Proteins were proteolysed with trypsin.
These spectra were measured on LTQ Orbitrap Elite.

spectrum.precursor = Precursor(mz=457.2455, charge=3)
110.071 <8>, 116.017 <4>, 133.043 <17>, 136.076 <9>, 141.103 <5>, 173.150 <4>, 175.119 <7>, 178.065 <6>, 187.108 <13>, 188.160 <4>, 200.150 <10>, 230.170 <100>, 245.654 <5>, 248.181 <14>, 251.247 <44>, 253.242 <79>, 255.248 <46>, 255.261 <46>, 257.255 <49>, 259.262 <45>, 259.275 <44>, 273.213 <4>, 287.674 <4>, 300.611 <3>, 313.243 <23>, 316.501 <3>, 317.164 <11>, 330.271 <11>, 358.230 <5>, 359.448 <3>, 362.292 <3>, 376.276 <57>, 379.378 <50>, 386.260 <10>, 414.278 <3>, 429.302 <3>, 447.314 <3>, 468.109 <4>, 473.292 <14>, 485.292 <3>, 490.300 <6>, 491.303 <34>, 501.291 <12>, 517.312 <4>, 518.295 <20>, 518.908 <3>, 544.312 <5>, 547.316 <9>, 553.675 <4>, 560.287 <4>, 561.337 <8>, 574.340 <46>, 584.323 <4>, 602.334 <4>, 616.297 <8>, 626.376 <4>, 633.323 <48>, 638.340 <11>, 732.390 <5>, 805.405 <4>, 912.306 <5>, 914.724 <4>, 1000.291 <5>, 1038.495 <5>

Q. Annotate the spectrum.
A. 376.28 = y1 | 491.30 = y2 | 638.34 = y3 | 518.30 = b2 | 633.32 = b3 | 317.16 = b3++ | 732.39 = b4 | 473.29 = y2-H2O | 574.34 = y3-CH4SO | 616.30 = b3-NH3 | 133.04 = a1 | 490.30 = a2 | 230.17 = cleaved tag

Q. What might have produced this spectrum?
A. C(cam)K(tmt)DVM(ox)DK(tmt)
Confidence in the match: 98%

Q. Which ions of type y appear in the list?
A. y1, y2 and y3.

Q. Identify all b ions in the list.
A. b2, b3 and b4.

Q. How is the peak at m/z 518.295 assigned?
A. m/z 518.295 is labelled b2, which refers to the first 2 residues (CK), charge 1+.

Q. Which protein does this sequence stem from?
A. Adenylate kinase (MGAL_10B014075, A0A8B6GKD6), residues 61 to 67.